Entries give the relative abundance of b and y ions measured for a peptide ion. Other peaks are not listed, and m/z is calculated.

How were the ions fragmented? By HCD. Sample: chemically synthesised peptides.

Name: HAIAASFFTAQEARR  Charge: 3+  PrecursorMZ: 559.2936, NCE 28
175.1190 (4) [y1]
201.6322 (2) [y3++]
209.1033 (40) [b2]
322.1874 (7) [b3]
365.7014 (1) [y6++]
393.2245 (2) [b4]
402.2572 (1) [y3]
416.2252 (1) [y7++]
464.2616 (1) [b5]
473.7427 (1) [b9++]
489.7594 (1) [y8++]
563.2936 (1) [y9++]
606.8096 (3) [y10++]
642.3282 (9) [y11++]
673.3304 (4) [b13++]
677.8467 (39) [y12++]
698.3621 (1) [b7]
730.3954 (1) [y6]
734.3888 (100) [y13++]
751.3810 (1) [b14++]
769.9073 (62) [y14++]
831.4431 (1) [y7]
845.4304 (1) [b8]

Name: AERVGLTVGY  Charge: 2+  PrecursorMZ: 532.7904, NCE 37
182.0812 (100) [y1]
201.0870 (2) [b2]
239.1026 (78) [y2]
313.6847 (1) [b6++]
338.1711 (4) [y3]
357.1881 (11) [b3]
364.2085 (4) [b7++]
456.2565 (3) [b4]
513.2780 (8) [b5]
609.3243 (3) [y6]
626.3621 (21) [b6]
727.4097 (70) [b7]
826.4781 (26) [b8]
864.4938 (3) [y8]
883.4996 (28) [b9]
993.5364 (1) [y9]

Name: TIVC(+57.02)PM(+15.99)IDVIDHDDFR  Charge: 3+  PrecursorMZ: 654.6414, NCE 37
175.1190 (13) [y1]
215.1390 (68) [b2]
314.2074 (9) [b3]
322.1874 (100) [y2]
345.1537 (4) [y5++]
402.6672 (3) [y6++]
437.2143 (18) [y3]
459.2092 (4) [y7++]
508.7434 (4) [y8++]
552.2413 (10) [y4]
566.2569 (6) [y9++]
571.2908 (2) [b5]
622.7990 (5) [y10++]
689.3002 (57) [y5]
696.3167 (5) [y11++]
744.8430 (10) [y12++]
763.3549 (1) [b13++]
804.3271 (28) [y6]
824.8583 (1) [y13++]
831.4103 (4) [b7]
917.4112 (24) [y7]
1016.4796 (19) [y8]
1131.5065 (26) [y9]
1244.5906 (17) [y10]
1391.6260 (1) [y11]
1488.6787 (1) [y12]

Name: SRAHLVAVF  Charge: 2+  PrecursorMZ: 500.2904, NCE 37
166.0863 (31) [y1]
226.6219 (18) [b4++]
244.1404 (2) [b2]
265.1547 (14) [y2]
283.1639 (70) [b5++]
332.6981 (63) [b6++]
368.2166 (41) [b7++]
452.2365 (100) [b4]
565.3205 (72) [b5]
664.3889 (30) [b6]
735.4260 (53) [b7]
834.4944 (6) [b8]

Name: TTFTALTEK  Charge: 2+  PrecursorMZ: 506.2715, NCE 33
147.1128 (14) [y1]
203.1026 (44) [b2]
276.1554 (13) [y2]
331.6896 (1) [y6++]
350.1711 (3) [b3]
377.2031 (44) [y3]
451.2187 (1) [b4]
490.2871 (23) [y4]
522.2559 (1) [b5]
561.3243 (41) [y5]
635.3399 (1) [b6]
662.3719 (79) [y6]
809.4404 (100) [y7]
910.4880 (10) [y8]